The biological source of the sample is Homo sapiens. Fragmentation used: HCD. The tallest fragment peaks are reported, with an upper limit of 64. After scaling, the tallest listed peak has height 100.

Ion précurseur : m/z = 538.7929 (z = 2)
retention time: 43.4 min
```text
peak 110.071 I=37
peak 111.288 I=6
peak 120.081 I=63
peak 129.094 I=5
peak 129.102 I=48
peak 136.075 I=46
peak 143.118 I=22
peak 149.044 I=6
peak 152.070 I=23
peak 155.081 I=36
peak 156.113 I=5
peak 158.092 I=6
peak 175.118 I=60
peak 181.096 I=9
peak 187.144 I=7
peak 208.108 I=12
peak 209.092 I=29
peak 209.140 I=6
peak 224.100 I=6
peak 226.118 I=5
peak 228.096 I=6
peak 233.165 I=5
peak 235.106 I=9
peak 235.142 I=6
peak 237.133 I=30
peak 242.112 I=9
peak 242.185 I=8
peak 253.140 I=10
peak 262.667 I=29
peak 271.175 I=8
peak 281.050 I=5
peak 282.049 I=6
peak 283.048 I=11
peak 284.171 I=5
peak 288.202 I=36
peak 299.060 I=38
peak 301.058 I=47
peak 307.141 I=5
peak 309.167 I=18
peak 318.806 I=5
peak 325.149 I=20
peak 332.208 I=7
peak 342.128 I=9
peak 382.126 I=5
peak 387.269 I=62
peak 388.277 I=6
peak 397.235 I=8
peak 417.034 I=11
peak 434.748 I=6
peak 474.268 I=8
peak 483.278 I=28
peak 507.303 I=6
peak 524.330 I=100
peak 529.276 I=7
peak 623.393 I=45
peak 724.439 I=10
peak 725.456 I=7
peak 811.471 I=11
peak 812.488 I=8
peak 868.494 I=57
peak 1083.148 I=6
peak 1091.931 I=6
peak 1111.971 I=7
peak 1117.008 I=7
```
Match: [Gln->pyro-Glu]-QPGSTVHVLR
Match probability: 0.99
Modified residues: cyclisation to pyroglutamate on the N-terminus | Bonds covered: 9 of 9 | Measured neutral mass: 1075.571 Da | Residues whose order the peaks leave open: none
Annotated peaks:
y1	175.118
y2	288.202
y3	387.269
y4	524.330
y5	623.393
y6	724.439
y7	811.471
y8	868.494
y8^2+	434.748
y9^2+	483.278
b2	209.092
y1-17	158.092
y2-17	271.175
y4-17	507.303
y7-18^2+	397.235
y9-18^2+	474.268
a2	181.096
internal PG	155.081
internal VH-28	209.140
internal PGS-18	224.100
internal VH	237.133
internal PGS	242.112
imm H	110.071